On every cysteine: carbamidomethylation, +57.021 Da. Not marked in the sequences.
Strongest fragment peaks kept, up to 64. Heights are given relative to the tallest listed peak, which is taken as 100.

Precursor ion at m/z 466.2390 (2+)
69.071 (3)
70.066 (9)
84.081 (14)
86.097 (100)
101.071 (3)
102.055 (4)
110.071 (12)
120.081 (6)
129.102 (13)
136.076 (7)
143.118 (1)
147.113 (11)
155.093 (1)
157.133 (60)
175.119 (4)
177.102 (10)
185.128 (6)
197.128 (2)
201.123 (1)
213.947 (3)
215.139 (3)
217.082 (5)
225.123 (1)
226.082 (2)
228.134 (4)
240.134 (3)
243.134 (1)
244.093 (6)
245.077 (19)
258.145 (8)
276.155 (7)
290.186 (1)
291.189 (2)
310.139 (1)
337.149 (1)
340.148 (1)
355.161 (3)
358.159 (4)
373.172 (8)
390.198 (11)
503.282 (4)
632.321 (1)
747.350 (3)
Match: AIDEINEK (0.99)
Modifications: none
Elemental formula: C39H66N10O16
Calculated mass: 930.4658 Da
Error: -2.6 ppm
Share of listed intensity explained: 80%
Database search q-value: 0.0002
From protein: Multifunctional protein URA2 (URA2, P07259)
Species: Saccharomyces cerevisiae
Observed mass: 930.463 Da
Specificity: one end was not made by the enzyme
Residues the ladder does not order: A1-I2
What each peak is: 84.081 immonium K-NH3, 86.097 immonium L/I, 102.055 immonium E, 129.102 y1-H2O, 147.113 y1, 157.133 a2, 185.128 b2, 215.139 internal-EI-CO, 217.082 internal-DE-CO, 225.123 internal-EI-H2O, 226.082 internal-NE-H2O, 228.134 internal-IN, 243.134 internal-EI, 244.093 internal-NE, 245.077 internal-DE, 258.145 y2-H2O, 276.155 y2, 340.148 internal-IDE-H2O, 358.159 internal-IDE, 373.172 y3-NH3, 390.198 y3, 503.282 y4, 632.321 y5, 747.350 y6

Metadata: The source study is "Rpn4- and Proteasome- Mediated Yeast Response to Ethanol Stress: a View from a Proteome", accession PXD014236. Organism: Saccharomyces cerevisiae. Sample conditions: medium: YPD. Proteolysis was carried out with trypsin. These spectra were measured on Q Exactive HF.